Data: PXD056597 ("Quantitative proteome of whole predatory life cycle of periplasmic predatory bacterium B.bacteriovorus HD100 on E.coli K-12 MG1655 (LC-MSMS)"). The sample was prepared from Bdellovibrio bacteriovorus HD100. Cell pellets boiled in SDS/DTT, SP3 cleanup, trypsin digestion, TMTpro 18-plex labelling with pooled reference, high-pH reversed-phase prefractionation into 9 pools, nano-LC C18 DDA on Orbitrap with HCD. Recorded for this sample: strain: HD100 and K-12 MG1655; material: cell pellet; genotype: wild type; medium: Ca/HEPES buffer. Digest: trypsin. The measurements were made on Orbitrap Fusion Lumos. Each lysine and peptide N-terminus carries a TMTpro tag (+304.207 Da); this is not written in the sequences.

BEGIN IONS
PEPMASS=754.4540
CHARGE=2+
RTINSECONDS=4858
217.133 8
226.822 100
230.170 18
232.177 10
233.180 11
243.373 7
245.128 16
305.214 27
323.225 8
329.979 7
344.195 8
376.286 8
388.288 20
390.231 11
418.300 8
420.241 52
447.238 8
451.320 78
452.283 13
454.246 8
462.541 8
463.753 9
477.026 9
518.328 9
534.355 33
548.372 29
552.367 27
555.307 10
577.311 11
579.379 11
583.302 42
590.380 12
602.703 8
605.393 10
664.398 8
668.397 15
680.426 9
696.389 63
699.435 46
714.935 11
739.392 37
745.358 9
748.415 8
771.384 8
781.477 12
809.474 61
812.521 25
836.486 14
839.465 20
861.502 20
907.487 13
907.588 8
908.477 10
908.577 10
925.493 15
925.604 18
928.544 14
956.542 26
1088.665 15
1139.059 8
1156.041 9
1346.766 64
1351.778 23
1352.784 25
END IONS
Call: DYLLFTK
Probability correct: 0.99
PTMs: only the fixed ones; Elemental formula: C60[13C]14H116N10[15N]4O18; Explained intensity: 45%; Bond coverage: 6 of 6; Protein: ABC transporter, periplasmic amino acid-binding protein (Bd2450, Q6MKE6); Protein positions: 89-95; Organism: Bdellovibrio bacteriovorus; Neutral mass: 1506.893 Da; Order taken from the database: none
Annotation:
* 305.21 = intact tag
* 420.24 = b1
* 451.32 = y1
* 534.36 = y2-18
* 552.37 = y2
* 555.31 = a2
* 583.30 = b2
* 668.40 = a3
* 696.39 = b3
* 699.44 = y3
* 781.48 = a4
* 809.47 = b4
* 812.52 = y4
* 907.59 = y5-18
* 908.58 = y5-17
* 925.60 = y5
* 928.54 = a5
* 956.54 = b5
* 1088.67 = y6
Probably co-isolated: SDALGLMQVVQHTAGK/3 at m/z 755.10, with y3 579.38, y4 680.43, b5 748.42, b6 861.50